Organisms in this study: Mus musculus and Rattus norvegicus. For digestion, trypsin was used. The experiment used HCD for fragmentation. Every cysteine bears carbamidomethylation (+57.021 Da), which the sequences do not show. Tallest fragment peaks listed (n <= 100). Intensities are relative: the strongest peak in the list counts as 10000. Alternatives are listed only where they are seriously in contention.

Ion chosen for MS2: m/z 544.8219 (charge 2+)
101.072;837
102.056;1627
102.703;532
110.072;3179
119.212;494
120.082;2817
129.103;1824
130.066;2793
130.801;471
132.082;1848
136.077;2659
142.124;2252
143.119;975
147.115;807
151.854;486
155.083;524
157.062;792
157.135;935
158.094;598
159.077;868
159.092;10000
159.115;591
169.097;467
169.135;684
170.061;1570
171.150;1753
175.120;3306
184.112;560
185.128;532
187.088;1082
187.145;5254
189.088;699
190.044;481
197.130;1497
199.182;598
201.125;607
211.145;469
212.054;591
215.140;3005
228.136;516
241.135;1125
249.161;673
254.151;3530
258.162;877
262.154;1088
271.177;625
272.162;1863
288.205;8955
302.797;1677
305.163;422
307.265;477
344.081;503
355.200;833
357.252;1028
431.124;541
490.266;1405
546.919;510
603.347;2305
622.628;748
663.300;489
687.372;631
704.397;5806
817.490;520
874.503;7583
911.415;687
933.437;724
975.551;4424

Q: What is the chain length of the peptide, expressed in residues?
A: Its length is 10 residues.

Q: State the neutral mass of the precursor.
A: The expression (m/z − 1.00728) × 2 evaluates to 1087.629 Da.

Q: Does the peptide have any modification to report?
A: No, nothing to report.

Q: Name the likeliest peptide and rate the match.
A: ITGLTISDLR
Match confidence: very high

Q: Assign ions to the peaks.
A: {"y1": 175.120, "y2": 288.205, "y4": 490.266, "y5": 603.347, "y6": 704.397, "y7": 817.490, "y8": 874.503, "y9": 975.551, "b2": 215.140, "b3": 272.162, "y1-NH3": 158.094, "y2-NH3": 271.177, "y6-NH3": 687.372, "b2-H2O": 197.130, "b3-H2O": 254.151, "a2": 187.145, "int TG": 159.077, "int IS": 201.125}

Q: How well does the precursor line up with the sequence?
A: That is an error of +5.1 ppm, since the calculated m/z is 544.8191.